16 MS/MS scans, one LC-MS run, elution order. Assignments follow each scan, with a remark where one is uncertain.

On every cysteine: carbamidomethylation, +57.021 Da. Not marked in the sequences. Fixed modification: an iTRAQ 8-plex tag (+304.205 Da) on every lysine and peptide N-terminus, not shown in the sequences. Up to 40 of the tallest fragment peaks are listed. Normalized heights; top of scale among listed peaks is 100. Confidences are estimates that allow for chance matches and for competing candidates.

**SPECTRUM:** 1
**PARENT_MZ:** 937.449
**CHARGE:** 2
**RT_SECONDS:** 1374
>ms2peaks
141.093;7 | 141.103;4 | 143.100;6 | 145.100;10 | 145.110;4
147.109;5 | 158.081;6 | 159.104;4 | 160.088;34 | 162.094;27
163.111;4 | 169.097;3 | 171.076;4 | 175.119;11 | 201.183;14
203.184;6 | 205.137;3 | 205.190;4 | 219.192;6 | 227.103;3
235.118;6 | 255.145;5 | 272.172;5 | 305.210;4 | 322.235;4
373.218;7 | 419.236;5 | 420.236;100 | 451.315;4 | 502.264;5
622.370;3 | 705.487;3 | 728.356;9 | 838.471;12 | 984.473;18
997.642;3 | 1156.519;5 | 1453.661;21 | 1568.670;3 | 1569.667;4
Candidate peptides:
* DPAEGDGAQPEETPR isolated at M+1	99%
Modified residues: only the fixed ones
Peak labels:
175.119 → y1
272.172 → y2
373.218 → y3
502.264 → y4
728.356 → y6
984.473 → y9
1156.519 → y11
1453.661 → y14
420.236 → b1
255.145 → y2-NH3
141.103 → internal PA-CO
169.097 → internal PA
227.103 → internal PE
305.210 → cleaved tag

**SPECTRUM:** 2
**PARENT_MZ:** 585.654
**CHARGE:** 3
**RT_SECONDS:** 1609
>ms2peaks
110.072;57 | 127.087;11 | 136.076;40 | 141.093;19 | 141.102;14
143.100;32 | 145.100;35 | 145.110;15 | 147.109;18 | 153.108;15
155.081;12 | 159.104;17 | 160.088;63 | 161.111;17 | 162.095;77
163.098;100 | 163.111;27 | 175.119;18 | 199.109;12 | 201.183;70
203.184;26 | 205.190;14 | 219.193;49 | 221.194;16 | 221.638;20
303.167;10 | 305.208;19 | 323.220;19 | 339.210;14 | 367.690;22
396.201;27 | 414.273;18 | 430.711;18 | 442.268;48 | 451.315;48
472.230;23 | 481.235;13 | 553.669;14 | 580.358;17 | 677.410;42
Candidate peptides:
* HYEGSTVPEK	99%
Modified residues: only the fixed ones
Peak labels:
451.315 → y1
580.358 → y2
677.410 → y3
339.210 → y3²⁺
442.268 → b1
221.638 → b1²⁺
303.167 → b2²⁺
367.690 → b3²⁺
396.201 → b4²⁺
430.711 → b5-H2O²⁺
481.235 → b6-H2O²⁺
414.273 → a1
110.072 → immonium H
136.076 → immonium Y
305.208 → cleaved tag

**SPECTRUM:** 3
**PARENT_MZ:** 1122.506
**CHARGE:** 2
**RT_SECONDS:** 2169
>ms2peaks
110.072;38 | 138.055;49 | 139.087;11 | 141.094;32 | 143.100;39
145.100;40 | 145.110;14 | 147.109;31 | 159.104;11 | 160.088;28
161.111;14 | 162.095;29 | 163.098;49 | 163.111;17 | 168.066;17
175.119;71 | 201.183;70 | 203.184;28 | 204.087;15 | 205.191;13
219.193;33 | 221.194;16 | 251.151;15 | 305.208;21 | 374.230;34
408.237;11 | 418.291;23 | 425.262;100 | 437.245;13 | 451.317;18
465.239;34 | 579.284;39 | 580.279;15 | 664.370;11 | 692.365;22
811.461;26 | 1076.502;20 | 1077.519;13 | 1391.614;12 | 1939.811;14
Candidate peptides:
* CNLCGEESFGTGSDHLR isolated at M+1	90%
Modified residues: only the fixed ones
Peak labels:
175.119 → y1
425.262 → y3
1076.502 → y10
1391.614 → y13
465.239 → b1
579.284 → b2
692.365 → b3
408.237 → y3-NH3
437.245 → a1
664.370 → a3
110.072 → immonium H

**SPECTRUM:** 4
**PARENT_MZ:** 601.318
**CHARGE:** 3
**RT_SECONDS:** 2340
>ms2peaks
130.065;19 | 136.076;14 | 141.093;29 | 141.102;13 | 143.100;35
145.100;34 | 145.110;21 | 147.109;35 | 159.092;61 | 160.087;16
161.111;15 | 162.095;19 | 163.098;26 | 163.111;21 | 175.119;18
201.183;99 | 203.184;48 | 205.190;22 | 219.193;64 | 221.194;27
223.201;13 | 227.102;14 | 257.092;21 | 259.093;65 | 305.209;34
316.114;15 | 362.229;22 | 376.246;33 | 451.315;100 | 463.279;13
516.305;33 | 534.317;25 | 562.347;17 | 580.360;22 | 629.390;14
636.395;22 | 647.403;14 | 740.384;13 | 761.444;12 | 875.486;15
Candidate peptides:
* ASALNNWCEK isolated at M+1	98%
Modified residues: only the fixed ones
Peak labels:
451.315 → y1
580.360 → y2
740.384 → y3
376.246 → b1
463.279 → b2
534.317 → b3
647.403 → b4
761.444 → b5
875.486 → b6
562.347 → y2-H2O
516.305 → b3-H2O
629.390 → b4-H2O
159.092 → immonium W
305.209 → cleaved tag

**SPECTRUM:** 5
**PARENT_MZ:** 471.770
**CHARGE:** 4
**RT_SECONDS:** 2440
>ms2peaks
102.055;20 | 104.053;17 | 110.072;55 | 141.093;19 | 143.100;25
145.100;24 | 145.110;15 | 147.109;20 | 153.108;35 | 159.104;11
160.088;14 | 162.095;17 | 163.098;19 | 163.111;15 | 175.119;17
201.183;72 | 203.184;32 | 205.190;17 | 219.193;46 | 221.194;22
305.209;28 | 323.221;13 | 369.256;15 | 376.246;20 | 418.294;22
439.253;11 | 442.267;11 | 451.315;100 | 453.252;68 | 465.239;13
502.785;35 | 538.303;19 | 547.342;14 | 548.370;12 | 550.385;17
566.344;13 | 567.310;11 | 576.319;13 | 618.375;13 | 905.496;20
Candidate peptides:
* RDTVEVALEDK isolated at M+1	99%
Modified residues: only the fixed ones
Peak labels:
451.315 → y1
566.344 → y2
905.496 → b5
453.252 → b5²⁺
502.785 → b6²⁺
538.303 → b7²⁺
102.055 → immonium E
305.209 → cleaved tag

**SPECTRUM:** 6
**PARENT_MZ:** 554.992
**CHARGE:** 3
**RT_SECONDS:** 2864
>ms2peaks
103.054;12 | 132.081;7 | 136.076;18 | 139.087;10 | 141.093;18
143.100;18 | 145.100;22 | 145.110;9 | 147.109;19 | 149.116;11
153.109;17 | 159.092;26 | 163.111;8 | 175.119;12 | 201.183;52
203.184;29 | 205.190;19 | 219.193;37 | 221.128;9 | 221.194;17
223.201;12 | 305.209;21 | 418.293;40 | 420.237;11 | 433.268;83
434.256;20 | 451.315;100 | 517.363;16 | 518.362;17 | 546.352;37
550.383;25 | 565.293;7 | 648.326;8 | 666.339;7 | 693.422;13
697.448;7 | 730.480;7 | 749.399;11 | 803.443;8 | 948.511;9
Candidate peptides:
* QIFN(+0.98)GTFVK	95%
Modified residues: deamidation on N4
Peak labels:
451.315 → y1
550.383 → y2
697.448 → y3
433.268 → b1
546.352 → b2
693.422 → b3
948.511 → b6-H2O
518.362 → a2
305.209 → cleaved tag

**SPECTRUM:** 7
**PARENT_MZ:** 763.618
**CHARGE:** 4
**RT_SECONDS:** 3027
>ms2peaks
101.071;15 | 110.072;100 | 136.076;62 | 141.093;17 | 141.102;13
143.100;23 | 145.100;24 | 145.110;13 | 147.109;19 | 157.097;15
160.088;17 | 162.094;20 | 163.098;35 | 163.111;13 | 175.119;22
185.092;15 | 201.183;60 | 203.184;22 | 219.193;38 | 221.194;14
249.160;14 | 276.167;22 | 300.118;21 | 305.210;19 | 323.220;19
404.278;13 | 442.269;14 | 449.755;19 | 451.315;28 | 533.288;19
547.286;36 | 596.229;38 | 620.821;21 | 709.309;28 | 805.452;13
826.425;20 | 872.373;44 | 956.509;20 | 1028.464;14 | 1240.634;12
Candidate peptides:
* HQGSELHFPSVQPSDAGVYICTCR isolated at M+2	90%
Modified residues: only the fixed ones
Peak labels:
175.119 → y1
596.229 → y4
709.309 → y5
872.373 → y6
1028.464 → y8
442.269 → b1
956.509 → b6
547.286 → b7²⁺
1240.634 → b8
620.821 → b8²⁺
826.425 → b12²⁺
157.097 → internal GV
185.092 → internal PS
300.118 → internal PSD
101.071 → immonium Q
110.072 → immonium H
136.076 → immonium Y
305.210 → cleaved tag

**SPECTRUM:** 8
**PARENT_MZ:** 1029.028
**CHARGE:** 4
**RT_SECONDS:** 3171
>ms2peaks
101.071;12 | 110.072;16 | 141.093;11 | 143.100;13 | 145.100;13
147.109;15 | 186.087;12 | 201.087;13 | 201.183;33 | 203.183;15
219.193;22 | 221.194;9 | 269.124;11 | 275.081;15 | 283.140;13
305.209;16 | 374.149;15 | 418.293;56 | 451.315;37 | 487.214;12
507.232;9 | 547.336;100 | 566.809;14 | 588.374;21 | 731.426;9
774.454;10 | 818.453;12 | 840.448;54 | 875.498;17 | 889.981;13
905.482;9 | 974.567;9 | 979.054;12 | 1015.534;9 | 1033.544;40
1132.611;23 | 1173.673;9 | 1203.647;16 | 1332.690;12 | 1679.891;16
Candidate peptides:
* IEPSSSQVAEGQTLDLN(+0.98)CVVPGQSHAQVTWHK isolated at M+1	45%
* IEPSSSQVAEGQTLDLNCVVPGQSHAQVTWHK isolated at M+2	30%
* IEPSSSQVAEGQ(+0.98)TLDLNCVVPGQSHAQVTWHK isolated at M+1	10%
The extra dalton could be deamidation or an isotope peak.
Peak labels under the best match:
451.315 → y1
588.374 → y2
774.454 → y3
875.498 → y4
974.567 → y5
1173.673 → y7
1679.891 → y12
840.448 → y12²⁺
889.981 → y13²⁺
418.293 → b1
547.336 → b2
731.426 → b4
818.453 → b5
905.482 → b6
1033.544 → b7
1132.611 → b8
1203.647 → b9
1332.690 → b10
1015.534 → b7-H2O
186.087 → internal GQ
201.087 → internal AE
283.140 → internal PGQ
487.214 → internal PSSSQ
507.232 → internal PGQSH
101.071 → immonium Q
110.072 → immonium H
305.209 → cleaved tag

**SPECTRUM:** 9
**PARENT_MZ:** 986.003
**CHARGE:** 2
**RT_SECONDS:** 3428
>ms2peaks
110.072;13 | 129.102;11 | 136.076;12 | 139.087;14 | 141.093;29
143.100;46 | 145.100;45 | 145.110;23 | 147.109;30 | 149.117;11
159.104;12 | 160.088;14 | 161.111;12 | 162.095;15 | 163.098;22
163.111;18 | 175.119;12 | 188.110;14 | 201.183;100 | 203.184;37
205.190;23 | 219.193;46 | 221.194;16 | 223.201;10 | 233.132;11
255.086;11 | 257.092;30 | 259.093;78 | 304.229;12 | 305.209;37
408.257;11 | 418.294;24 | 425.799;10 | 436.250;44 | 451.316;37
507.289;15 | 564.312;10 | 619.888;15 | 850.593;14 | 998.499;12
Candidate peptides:
* MAGTAFDFENMK isolated at M+1	70%
* none of these	30%
Peak labels:
451.316 → y1
436.250 → b1
507.289 → b2
564.312 → b3
998.499 → b7
408.257 → a1
305.209 → cleaved tag

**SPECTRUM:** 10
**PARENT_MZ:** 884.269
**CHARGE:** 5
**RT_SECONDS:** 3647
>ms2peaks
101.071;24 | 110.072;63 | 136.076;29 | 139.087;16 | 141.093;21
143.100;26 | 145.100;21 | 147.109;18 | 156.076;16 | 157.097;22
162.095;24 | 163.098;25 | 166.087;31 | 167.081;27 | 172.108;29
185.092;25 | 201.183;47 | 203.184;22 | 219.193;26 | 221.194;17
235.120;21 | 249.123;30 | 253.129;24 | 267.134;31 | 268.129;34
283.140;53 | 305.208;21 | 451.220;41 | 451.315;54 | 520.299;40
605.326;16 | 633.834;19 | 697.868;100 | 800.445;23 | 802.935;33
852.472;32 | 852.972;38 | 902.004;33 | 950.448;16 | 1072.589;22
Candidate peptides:
* AQDVVSNVNYKHSLHHYTYLPDAM(+15.99)DLELSK isolated at M+1	30%
* WALSQSNPSALRETVVEVPQVTWEDIGGLEDVKR	10%
* AQDVVSNVNYKHSLHHYTYLP(+15.99)DAMDLELSK isolated at M+1	10%
* none of these	50%
Peak labels under the best match:
451.315 → y1
605.326 → y8-NH3²⁺
800.445 → b5-NH3
101.071 → immonium Q
110.072 → immonium H
136.076 → immonium Y

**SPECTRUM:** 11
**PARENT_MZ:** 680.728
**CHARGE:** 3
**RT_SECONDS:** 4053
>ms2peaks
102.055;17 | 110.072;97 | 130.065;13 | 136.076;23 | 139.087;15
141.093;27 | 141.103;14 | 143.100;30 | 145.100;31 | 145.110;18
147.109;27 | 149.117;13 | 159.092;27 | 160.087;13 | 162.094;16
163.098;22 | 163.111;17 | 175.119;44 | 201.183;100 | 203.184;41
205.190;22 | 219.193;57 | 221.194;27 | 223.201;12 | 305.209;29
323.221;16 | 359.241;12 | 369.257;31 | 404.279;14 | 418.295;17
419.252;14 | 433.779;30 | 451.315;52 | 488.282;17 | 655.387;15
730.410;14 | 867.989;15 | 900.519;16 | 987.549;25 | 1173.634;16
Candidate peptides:
* KEWSGLLEELAR isolated at M+1	99%
Modified residues: only the fixed ones
Peak labels:
175.119 → y1
359.241 → y3
488.282 → y4
730.410 → y6
900.519 → y8
987.549 → y9
1173.634 → y10
369.257 → b1²⁺
433.779 → b2²⁺
655.387 → b6²⁺
102.055 → immonium E
159.092 → immonium W

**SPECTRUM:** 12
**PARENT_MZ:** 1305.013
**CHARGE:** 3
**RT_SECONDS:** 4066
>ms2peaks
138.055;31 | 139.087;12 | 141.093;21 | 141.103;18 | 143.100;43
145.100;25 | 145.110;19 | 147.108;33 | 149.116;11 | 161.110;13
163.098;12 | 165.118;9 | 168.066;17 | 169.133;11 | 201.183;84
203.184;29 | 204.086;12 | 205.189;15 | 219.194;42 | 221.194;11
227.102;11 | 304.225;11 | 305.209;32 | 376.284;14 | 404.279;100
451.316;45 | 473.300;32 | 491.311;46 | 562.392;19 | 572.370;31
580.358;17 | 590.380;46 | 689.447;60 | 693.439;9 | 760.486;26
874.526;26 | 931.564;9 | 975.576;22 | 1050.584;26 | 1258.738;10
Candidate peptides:
* VSVVANTPSGPVEAFDFDEYQPEMLEKFR isolated at M+3	90%
Modified residues: only the fixed ones
Peak labels:
404.279 → b1
491.311 → b2
590.380 → b3
689.447 → b4
760.486 → b5
874.526 → b6
975.576 → b7
473.300 → b2-H2O
572.370 → b3-H2O
376.284 → a1
305.209 → cleaved tag

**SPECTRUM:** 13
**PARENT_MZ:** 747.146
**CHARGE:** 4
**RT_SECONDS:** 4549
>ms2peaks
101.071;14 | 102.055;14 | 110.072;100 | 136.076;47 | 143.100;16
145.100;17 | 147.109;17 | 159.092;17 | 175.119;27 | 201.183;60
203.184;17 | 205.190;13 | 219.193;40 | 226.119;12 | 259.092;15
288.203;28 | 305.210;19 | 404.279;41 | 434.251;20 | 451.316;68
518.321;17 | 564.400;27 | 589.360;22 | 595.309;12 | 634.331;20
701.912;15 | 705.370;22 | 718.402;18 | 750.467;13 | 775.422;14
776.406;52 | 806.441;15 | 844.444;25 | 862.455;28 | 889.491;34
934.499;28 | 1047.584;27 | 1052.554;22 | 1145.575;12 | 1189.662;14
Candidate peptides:
* VNAEGSVDSVFSQVCTHLDALK isolated at M+1	90%
Modified residues: only the fixed ones
Peak labels:
451.316 → y1
564.400 → y2
750.467 → y4
404.279 → b1
518.321 → b2
589.360 → b3
718.402 → b4
775.422 → b5
862.455 → b6
844.444 → b6-H2O
1145.575 → b9-H2O
101.071 → immonium Q
102.055 → immonium E
110.072 → immonium H
305.210 → cleaved tag

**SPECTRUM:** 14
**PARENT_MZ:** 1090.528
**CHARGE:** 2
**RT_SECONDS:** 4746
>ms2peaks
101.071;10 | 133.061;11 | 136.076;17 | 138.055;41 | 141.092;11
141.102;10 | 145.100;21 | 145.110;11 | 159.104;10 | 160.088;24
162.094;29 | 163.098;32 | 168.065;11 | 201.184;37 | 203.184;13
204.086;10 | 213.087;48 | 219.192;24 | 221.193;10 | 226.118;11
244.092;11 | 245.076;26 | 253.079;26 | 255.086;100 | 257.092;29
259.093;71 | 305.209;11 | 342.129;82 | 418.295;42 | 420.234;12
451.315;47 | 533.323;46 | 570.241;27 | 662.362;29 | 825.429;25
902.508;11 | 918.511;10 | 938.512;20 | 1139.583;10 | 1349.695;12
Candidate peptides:
* LDEYLNSPLPDEIDEN	90%
Modified residues: only the fixed ones
Peak labels:
133.061 → y1
418.295 → b1
533.323 → b2
662.362 → b3
825.429 → b4
938.512 → b5
1139.583 → b7
244.092 → y2-H2O
245.076 → y2-NH3
342.129 → internal PDE
570.241 → internal PDEID
136.076 → immonium Y

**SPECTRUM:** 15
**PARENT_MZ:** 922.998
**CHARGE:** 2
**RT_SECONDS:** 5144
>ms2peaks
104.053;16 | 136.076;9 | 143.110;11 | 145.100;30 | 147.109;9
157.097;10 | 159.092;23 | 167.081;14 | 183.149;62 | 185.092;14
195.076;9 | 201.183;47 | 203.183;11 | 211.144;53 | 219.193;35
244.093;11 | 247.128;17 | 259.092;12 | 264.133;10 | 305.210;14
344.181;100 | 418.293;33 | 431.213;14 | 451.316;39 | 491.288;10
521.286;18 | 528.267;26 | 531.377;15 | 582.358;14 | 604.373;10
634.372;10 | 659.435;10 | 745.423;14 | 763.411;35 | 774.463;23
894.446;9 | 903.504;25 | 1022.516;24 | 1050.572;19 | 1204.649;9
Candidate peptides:
* LLQDEFPGIPSPLD	99%
Modified residues: only the fixed ones
Peak labels:
247.128 → y2
344.181 → y3
431.213 → y4
528.267 → y5
418.293 → b1
531.377 → b2
659.435 → b3
774.463 → b4
903.504 → b5
1050.572 → b6
1204.649 → b8
305.210 → cleaved tag

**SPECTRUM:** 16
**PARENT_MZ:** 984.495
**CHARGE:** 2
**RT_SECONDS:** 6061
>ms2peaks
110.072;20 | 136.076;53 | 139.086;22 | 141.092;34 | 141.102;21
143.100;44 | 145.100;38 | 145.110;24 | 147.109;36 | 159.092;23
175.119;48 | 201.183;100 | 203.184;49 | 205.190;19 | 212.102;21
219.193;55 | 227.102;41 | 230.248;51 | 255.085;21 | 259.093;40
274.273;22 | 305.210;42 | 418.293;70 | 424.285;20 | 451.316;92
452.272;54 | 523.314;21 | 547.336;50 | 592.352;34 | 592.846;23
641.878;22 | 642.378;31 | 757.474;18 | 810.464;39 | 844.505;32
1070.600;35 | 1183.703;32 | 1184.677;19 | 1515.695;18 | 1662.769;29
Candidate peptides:
* FAQTMEFVEEYLR isolated at M+1	55%
* none of these	45%
Peak labels:
175.119 → y1
1515.695 → y12
523.314 → b2
1662.769 → b11-NH3
424.285 → a1
136.076 → immonium Y

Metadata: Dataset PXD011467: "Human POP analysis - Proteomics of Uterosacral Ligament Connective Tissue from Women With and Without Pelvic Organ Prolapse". The sample was prepared from Homo sapiens. Experimental condition: material: uterosacral ligament connective tissue. The protease used was trypsin. Run on Q Exactive.